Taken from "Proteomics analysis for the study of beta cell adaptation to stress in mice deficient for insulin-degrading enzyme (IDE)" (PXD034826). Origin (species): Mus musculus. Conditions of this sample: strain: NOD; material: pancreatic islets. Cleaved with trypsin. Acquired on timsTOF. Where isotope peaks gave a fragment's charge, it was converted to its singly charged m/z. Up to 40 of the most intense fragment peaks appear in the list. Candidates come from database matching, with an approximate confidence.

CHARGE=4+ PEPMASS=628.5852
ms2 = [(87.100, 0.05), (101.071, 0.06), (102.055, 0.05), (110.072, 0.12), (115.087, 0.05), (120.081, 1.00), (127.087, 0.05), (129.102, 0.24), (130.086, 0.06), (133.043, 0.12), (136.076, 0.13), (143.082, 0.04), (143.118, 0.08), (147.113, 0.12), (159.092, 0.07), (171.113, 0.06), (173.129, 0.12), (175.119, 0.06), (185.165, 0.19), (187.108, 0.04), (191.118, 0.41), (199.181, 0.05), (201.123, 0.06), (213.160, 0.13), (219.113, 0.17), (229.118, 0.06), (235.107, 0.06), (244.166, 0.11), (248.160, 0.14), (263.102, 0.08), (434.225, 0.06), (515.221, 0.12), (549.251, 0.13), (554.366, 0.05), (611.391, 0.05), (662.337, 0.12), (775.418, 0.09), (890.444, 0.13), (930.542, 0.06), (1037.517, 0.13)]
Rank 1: GHLNRVGVSYNVRHFISAEEVK
Probability correct: 35%
Close rivals: none of these (confidence 65%)
Peak labels: 147.113 y1 | 662.337 y6 | 775.418 y7 | 129.102 y1-H2O | 130.086 y1-NH3 | 102.055 immonium E | 110.072 immonium H | 120.081 immonium F | 136.076 immonium Y